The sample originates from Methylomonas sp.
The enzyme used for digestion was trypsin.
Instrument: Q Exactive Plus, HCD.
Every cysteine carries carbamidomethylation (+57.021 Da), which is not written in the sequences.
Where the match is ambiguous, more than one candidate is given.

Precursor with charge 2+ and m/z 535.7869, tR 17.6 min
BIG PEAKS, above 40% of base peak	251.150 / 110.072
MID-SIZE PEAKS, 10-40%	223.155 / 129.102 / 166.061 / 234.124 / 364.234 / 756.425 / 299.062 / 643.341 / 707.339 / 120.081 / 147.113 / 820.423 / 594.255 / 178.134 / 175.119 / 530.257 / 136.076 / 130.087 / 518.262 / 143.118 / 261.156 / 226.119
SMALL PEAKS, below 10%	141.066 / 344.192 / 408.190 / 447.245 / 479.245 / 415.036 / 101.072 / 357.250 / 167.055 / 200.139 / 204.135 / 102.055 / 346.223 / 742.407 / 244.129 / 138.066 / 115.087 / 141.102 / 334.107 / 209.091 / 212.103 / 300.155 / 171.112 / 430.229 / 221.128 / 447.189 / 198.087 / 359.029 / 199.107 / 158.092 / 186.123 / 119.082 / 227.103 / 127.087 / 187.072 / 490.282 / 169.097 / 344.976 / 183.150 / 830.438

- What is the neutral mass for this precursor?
  With 1.00728 as the proton mass, (m/z − 1.00728) × 2 = 1069.559 Da.

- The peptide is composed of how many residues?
  Peptide length = 9 residues.

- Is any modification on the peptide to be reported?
  Yes, as follows: oxidation on M7.

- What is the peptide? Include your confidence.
  LHILGEM(ox)NK
Estimated confidence: confident, 99%

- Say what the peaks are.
  b2 = 251.150, H immonium = 110.072, a2 = 223.155, y1-H2O = 129.102, b3 = 364.234, y7-CH4SO = 756.425, y6-CH4SO = 643.341, y6 = 707.339, y1 = 147.113, y7 = 820.423, y5 = 594.255, y5-CH4SO = 530.257, y1-NH3 = 130.087, internal LG-CO = 143.118, y2 = 261.156, y3-CH4SO = 344.192, y3 = 408.190, y8-CH4SO 2+ = 447.245, y8 2+ = 479.245, E immonium = 102.055, b3-H2O = 346.223, y2-NH3 = 244.129, internal GEM(ox) = 334.107, internal LGE = 300.155, internal LG = 171.112, internal LGEM(ox) = 447.189, internal GE = 187.072

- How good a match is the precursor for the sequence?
  Since the calculated m/z is 535.7868, the error works out to +0.2 ppm.

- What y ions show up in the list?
  y1, y2, y3, y5, y6, y7 and y8.

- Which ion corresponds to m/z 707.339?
  The peak at m/z 707.339 is the ion y6, which here means the last 6 residues (LGEMNK), charge 1+.